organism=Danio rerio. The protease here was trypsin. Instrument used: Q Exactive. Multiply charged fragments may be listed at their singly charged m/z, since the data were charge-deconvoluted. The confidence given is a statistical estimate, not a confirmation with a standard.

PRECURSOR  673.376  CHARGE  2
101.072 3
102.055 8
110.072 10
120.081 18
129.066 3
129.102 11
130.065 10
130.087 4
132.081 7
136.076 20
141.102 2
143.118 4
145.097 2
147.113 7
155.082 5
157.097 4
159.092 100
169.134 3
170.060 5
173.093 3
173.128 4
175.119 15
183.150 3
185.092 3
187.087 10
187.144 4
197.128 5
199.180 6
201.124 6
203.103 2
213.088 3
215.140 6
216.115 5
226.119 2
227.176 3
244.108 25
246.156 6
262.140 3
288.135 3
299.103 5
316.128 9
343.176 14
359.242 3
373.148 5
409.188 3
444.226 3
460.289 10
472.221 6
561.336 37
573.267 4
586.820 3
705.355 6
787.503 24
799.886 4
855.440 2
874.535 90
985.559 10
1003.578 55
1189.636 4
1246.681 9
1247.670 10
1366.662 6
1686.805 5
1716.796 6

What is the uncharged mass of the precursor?
1344.737 Da, calculated as (m/z − 1.00728) × 2.

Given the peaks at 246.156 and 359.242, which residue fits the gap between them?
Observed difference: 113.086. Matching residue: leucine or isoleucine (L/I). Residue mass: 113.084.

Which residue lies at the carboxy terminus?
R = arginine.

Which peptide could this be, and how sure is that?
  VGWESLLTTIAR | 0.99

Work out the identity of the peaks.
102.055 -> immonium E, 129.102 -> a2, 157.097 -> b2, 159.092 -> immonium W, 173.128 -> internal SL-CO, 175.119 -> y1, 185.092 -> internal TT-H2O, 187.144 -> internal LT-CO, 197.128 -> internal LT-H2O, 199.180 -> internal LL-CO, 201.124 -> internal SL, 203.103 -> internal TT, 215.140 -> internal LT, 216.115 -> internal GW-CO, 227.176 -> internal LL, 244.108 -> internal GW, 246.156 -> y2, 288.135 -> internal WE-CO, 316.128 -> internal WE, 343.176 -> b3, 359.242 -> y3, 373.148 -> internal GWE, 444.226 -> a4, 460.289 -> y4, 472.221 -> b4, 561.336 -> y5, 586.820 -> y10-NH3++, 787.503 -> y7, 874.535 -> y8, 985.559 -> y9-H2O, 1003.578 -> y9, 1246.681 -> y11

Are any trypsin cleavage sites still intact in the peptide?
Count: 0.

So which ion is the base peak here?
The annotation at m/z 159.092 is immonium W, which stands for the immonium ion of tryptophan.

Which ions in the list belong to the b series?
b2, b3 and b4.

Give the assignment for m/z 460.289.
The identity of the m/z 460.289 peak is y4: the last 4 residues (TIAR), charge 1+.